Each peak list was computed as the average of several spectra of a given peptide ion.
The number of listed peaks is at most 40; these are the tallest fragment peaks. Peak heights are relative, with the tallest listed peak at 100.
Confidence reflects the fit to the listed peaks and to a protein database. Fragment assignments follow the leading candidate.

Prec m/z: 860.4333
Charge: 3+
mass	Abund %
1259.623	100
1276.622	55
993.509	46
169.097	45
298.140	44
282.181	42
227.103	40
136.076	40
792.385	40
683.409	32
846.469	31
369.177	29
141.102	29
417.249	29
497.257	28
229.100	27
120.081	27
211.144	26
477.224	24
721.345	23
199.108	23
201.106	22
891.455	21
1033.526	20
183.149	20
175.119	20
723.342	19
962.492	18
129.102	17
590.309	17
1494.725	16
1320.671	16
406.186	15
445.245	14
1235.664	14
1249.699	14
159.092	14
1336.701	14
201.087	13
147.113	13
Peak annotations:
175.12: y1 +R
406.19: y3 +C[+57.0215]A
477.22: y4 +A
590.31: y5 +L
721.35: y6 +M
792.39: y7 +A
891.46: y8 +V
962.49: y9 +A
1033.53: y10 +A
1259.62: y12 +PE
683.41: b7
846.47: b8 +Y
993.51: b9 +M[+15.9949]
497.26: b9²⁺
1320.67: b12 +PMV
169.10: b2-NH3
199.11: int. PE-CO
201.09: int. EA
201.11: int. PM-CO
227.10: int. PE
229.10: int. PM
298.14: int. PEA
369.18: int. PEAA
136.08: imm. Y
Hits:
- KGDVVAIYM[+15.9949]PMVPEAAVAMLAC[+57.0215]AR [99%]
Modifications: oxidation on M9 and carbamidomethylation on C22
Theoretical neutral mass: 2578.2780 Da
Cleavages seen: 13 of 23
Protein: Acetyl-coenzyme A synthetase (acs, P27550)
Residues: 131-154

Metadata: Species: Escherichia coli. Fragmentation was carried out by HCD.